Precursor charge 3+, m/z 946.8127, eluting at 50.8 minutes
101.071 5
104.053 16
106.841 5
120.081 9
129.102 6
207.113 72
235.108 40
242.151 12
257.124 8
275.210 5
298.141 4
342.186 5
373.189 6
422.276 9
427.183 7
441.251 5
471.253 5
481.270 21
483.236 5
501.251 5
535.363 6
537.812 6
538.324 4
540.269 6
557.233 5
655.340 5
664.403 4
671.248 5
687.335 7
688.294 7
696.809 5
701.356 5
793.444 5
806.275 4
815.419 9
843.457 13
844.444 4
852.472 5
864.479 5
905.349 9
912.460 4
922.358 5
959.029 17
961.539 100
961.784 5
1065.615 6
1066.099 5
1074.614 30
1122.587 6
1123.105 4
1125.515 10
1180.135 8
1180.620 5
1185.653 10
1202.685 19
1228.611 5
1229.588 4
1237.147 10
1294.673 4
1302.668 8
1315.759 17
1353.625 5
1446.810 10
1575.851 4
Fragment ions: 275.210: y2; 422.276: y3; 535.363: y4; 664.403: y5; 793.444: y6; 864.479: y7; 961.539: y8; 481.270: y8²⁺; 1074.614: y9; 537.812: y9²⁺; 1202.685: y10; 1315.759: y11; 1446.810: y12; 959.029: y16²⁺; 1122.587: y19²⁺; 1237.147: y21²⁺; 1302.668: y22²⁺; 235.108: b2; 922.358: b8; 129.102: y1-H2O; 1185.653: y10-NH3; 843.457: y14-NH3²⁺; 1228.611: y21-NH3²⁺; 806.275: b7-NH3; 905.349: b8-NH3; 207.113: a2; 242.151: LQ internal; 257.124: QQ internal; 298.141: PAE internal; 373.189: QML internal; 427.183: PAEE internal; 471.253: TLQQ internal; 501.251: LQQM internal; 540.269: PAEEI internal; 687.335: PAEEIF internal; 101.071: Imm-Q; 104.053: Imm-M; 120.081: Imm-F
Possible peptides:
* SFMDNNNVTLQQMLQLPAEEIFKK (99%)
Calculated monoisotopic mass: 2837.4092 Da
Precursor mass error: +2.5 ppm
Share of listed intensity explained: 79%
Cleavages seen: 15 of 23
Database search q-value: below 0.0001
Protein: Gliding motility-associated lipoprotein GldB (Celly_2006, F0RDR7)
Protein positions: 291-314
Order not fixed by the main ion series: S1-F2, D4-N5, N6-V8, T9-Q12

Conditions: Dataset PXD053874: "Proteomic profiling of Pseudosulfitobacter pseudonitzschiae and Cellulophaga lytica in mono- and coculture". Species in the dataset: Cellulophaga lytica and Pseudosulfitobacter pseudonitzschiae. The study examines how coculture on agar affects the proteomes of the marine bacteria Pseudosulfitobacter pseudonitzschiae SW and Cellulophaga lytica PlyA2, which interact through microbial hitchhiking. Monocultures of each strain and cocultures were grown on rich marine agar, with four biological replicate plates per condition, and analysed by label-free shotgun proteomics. Experimental condition: material: cells from agar colonies; medium: RMAR agar (1.2% agar). The digesting enzyme was trypsin. Acquired on Orbitrap Exploris 480 with HCD.